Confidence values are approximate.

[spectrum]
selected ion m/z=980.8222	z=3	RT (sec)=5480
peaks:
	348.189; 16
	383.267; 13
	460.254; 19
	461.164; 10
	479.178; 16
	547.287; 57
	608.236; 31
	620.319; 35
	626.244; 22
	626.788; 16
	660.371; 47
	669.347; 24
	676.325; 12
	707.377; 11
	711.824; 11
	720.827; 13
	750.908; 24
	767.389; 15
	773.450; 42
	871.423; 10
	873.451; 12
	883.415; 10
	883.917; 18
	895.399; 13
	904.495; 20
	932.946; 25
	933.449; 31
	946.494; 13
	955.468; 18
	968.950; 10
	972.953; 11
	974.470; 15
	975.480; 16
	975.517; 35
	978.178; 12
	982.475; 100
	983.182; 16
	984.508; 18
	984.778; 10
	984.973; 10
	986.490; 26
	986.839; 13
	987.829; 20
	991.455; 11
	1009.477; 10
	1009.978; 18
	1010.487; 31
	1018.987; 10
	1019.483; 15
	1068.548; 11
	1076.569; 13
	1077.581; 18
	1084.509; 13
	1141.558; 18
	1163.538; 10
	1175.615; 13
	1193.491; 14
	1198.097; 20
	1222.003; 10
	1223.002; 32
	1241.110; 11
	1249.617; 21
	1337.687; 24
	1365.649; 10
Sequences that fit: {"NDANPQTH(cam)AFVTSPDLVTAMILSGDLR": "25%", "ND(cam)ANPQTHAFVTSPDLVTAMILSGDLR": "5%"}
Neutral mass: 2939.445 Da
Explained peaks (top candidate):
y5 547.287
y6 660.371
y7 773.450
y9 975.517
b17++ iso1 933.449
b19-NH3++ 1010.487
b17++ 932.946
y14++ 750.908
y8 904.495
y4 460.254
b16++ iso1 883.917
b19-H2O++ 1009.978
b11++ 626.788
b19++ iso1 1019.483
b18-H2O++ 974.470
y10 1076.569
b13++ 720.827
b20++ 1084.509
b13-H2O++ 711.824
b23++ 1241.110
b16++ 883.415
b19++ 1018.987

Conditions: Biological source: Adineta vaga. The proteins had been digested by trypsin. The instrument was timsTOF Pro.